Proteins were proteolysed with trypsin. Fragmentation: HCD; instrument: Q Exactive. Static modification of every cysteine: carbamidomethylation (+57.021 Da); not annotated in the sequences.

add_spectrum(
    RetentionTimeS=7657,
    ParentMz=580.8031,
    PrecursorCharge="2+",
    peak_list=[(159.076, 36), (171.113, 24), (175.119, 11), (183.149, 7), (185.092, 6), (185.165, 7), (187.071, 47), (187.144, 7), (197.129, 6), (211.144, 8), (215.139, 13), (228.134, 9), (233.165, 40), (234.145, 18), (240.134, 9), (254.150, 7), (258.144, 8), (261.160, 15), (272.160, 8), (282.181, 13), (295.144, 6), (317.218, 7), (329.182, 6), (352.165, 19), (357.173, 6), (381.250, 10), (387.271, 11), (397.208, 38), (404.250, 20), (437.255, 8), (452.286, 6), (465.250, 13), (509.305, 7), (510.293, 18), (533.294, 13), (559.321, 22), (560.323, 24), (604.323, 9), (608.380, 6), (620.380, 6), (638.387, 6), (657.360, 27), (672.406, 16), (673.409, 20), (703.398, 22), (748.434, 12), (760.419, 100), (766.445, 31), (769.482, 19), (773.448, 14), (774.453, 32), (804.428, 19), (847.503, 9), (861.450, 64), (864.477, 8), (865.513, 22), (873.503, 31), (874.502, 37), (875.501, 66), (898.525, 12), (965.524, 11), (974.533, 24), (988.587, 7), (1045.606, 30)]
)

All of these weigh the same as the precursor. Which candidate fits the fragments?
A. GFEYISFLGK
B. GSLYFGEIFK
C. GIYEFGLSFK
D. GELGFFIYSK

Selected: D, GELGFFIYSK. How many b and y ions does each candidate match? 1 for A, 1 for B, 1 for C and 10 for D.

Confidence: confident, 99%
Fragment annotation: 159.076 -> a2 | 187.071 -> b2 | 234.145 -> y2 | 272.160 -> a3 | 329.182 -> y5^2 | 352.165 -> internal GFF | 357.173 -> b4 | 397.208 -> y3 | 465.250 -> internal LGFF | 510.293 -> y4 | 657.360 -> y5 | 804.428 -> y6 | 861.450 -> y7 | 974.533 -> y8
Likely also present: EKPLAVAGVIGGLESGIK, 3+, precursor 580.01. Ions: 258.144 -> b2 | 317.218 -> y3 | 404.250 -> y4 | 533.294 -> y5 | 638.387 -> b6 | 703.398 -> y7 | 760.419 -> y8 | 766.445 -> b8 | 865.513 -> b9 | 873.503 -> y9